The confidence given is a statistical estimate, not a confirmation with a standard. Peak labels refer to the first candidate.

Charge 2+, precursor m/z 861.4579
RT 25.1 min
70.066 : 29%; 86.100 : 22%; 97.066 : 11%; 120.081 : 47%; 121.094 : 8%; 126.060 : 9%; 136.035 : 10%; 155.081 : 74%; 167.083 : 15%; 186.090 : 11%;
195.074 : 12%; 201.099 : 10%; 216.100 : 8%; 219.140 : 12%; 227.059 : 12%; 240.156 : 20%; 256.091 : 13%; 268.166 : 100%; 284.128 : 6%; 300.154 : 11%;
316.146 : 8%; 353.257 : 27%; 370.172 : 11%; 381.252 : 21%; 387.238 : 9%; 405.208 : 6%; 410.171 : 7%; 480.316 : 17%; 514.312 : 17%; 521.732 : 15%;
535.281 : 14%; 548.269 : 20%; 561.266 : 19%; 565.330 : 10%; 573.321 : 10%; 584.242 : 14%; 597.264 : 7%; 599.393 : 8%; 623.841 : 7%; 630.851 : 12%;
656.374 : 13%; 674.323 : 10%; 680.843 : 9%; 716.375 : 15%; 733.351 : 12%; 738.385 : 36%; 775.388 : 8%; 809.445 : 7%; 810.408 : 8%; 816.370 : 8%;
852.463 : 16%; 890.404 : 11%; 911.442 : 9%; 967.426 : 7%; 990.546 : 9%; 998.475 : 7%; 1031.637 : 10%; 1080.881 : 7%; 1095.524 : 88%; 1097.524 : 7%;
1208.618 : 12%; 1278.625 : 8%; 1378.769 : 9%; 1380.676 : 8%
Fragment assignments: 535.28 (y5), 810.41 (y7 +FQ), 911.44 (y8 +T), 998.48 (y9 +S), 1095.52 (y10 +P), 548.27 (y10 2+), 1208.62 (y11 +L), 1378.77 (y13 +GL), 738.39 (y14 2+ +P), 514.31 (b5), 680.84 (y13-H2O 2+), 852.46 (precursor-H2O 2+), 268.17 (PGL internal), 381.25 (PGLL internal), 561.27 (PSTFQ internal), 565.33 (PGLLPS internal), 70.07 (imm. P), 120.08 (imm. F)
Possible peptides:
1. VFPGLLPSTFQTATDK - very high
PTMs: none
Chemical formula: C80H124N18O24
Precursor mass error: -1.4 ppm
Backbone bonds with an ion: 8 of 15
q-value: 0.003
Protein match: Mitochondrial proton/calcium exchanger protein (551843, A0A7M7TFS3)
Protein positions: 204-219
Measured neutral mass: 1720.901 Da
Order not fixed by the main ion series: V1-F2, G4-L5, F10-Q11, T12-K16

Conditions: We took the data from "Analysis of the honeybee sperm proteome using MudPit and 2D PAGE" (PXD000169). The sample under study is from Apis mellifera. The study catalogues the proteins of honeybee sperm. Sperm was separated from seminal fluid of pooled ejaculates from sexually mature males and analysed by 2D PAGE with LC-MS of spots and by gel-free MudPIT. Sample conditions: material: sperm; time: adult male, 2-3 weeks after emergence; method: MudPIT, strong cation exchange then C18, Agilent QTOF. Proteolytic enzyme: trypsin.